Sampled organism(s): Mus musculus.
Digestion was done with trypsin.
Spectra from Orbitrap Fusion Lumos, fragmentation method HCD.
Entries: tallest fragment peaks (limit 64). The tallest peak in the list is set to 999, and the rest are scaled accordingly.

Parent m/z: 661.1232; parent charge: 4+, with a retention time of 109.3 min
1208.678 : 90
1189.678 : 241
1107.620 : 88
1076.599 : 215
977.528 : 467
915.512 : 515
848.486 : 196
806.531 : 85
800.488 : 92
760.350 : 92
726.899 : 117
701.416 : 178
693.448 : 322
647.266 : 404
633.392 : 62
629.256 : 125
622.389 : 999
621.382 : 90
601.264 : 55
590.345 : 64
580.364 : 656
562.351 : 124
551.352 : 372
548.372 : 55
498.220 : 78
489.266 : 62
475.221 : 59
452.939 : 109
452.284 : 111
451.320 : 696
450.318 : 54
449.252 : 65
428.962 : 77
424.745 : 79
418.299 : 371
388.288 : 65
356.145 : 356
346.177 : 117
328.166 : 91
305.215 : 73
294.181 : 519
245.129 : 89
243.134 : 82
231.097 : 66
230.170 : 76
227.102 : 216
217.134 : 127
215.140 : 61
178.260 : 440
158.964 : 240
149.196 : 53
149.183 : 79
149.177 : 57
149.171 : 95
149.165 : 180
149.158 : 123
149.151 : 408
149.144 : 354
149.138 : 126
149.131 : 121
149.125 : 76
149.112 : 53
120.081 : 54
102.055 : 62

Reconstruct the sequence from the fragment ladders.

The neutral mass calculated from the precursor m/z 661.1232 and charge 4+ is 2640.464 Da.

y ions in order from the C-terminus, measured from water plus a proton (19.018):
y1 451.320: +432.302 = K(+304.21)
y2 580.364: +129.044 = E
y3 693.448: +113.084 = L/I
y4 806.531: +113.083 = L/I
y? 1107.620: +301.089 = a gap that may be D + W (this step gives no order)
y? 1208.678: +101.058 = T
The gap from the last y ion to the whole peptide (MH+) is 1432.79, which corresponds to an unassigned stretch

b ladder as read from the N-terminus, with a proton (1.007) as the base:
b1 452.284: +451.277 = F with the terminal +304.21
b2 551.352: +99.068 = V
b3 622.389: +71.037 = A
b5 848.486: +226.097 = a gap that may be E + P (this step gives no order)
b6 977.528: +129.042 = E
b7 1076.599: +99.071 = V
b8 1189.678: +113.079 = L/I

From b 1189.678, y 1208.678 and the neutral mass: 244.12 = a gap that may be F + P, or L/I + M (this step gives no order)

From these steps alone: [TMTpro]-FVA[gap 226.097]EVL[gap 244.12]T[gap 301.089]LLEK[TMTpro]. Each L may be isoleucine.

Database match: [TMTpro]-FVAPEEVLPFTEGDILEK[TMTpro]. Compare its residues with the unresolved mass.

The gap of 226.097 is PE, calculated 226.095.
The gap of 244.12 is PF, calculated 244.121.
The gap of 301.089 is EGD, calculated 301.091.
Peptide mass: 2640.455 Da (calculated).

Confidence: secure, 99%
Peaks accounted for:
451.320 → y1
580.364 → y2
693.448 → y3
806.531 → y4
1107.620 → y7
1208.678 → y8
726.899 → y10++
452.284 → b1
551.352 → b2
622.389 → b3
848.486 → b5
977.528 → b6
1076.599 → b7
1189.678 → b8
562.351 → y2-H2O
215.140 → int. LE-CO
217.134 → int. PF-CO
227.102 → int. PE
231.097 → int. TE
243.134 → int. LE
245.129 → int. PF
328.166 → int. PFT-H2O
346.177 → int. PFT
356.145 → int. PEE
475.221 → int. PFTE
647.266 → int. PFTEGD
102.055 → imm(E)
120.081 → imm(F)
305.215 → whole tag